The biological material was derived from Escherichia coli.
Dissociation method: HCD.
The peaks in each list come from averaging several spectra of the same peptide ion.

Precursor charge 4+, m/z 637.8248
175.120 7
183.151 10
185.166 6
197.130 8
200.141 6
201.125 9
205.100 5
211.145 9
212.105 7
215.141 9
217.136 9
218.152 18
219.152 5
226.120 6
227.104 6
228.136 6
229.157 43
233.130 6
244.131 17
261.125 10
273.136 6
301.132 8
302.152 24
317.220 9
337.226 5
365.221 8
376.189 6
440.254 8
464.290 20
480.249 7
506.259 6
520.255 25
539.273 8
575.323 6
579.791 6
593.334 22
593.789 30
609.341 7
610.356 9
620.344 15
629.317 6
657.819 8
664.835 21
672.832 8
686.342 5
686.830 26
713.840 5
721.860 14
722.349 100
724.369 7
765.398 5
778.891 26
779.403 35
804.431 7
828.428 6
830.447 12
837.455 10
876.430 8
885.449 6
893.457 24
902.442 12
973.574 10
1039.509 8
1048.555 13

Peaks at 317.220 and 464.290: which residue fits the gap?
A difference of 147.070 is observed; it matches phenylalanine (F), residue mass 147.068.

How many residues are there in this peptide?
The peptide has 21 residues.

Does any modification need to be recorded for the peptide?
Yes, specifically deamidation on N1.

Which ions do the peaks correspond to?
218.15 is y2 | 317.22 is y3 | 464.29 is y4 | 593.33 is y5 | 893.46 is y7 | 902.44 is b8 | 1039.51 is b9 | 520.26 is b9++ | 593.79 is b10++ | 686.83 is b11++ | 722.35 is b12++ | 778.89 is b13++ | 828.43 is b14++ | 885.45 is b15++ | 200.14 is y2-H2O | 201.13 is y2-NH3 | 575.32 is y5-H2O | 876.43 is y7-NH3 | 212.11 is b4-NH3++ | 713.84 is b12-NH3++ | 273.14 is int. NW-CO | 301.13 is int. NW | 376.19 is int. EFV | 219.15 is y2 isotope | 779.40 is b13++ isotope

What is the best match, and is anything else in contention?
- N(+0.98)ARPGYLEHFWALVNWEFVAK (prob. 99%)

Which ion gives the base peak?
mz=722.349; ion=b12++; description=the first 12 residues (NARPGYLEHFWA), charge 2+

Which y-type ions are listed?
y2, y3, y4, y5 and y7.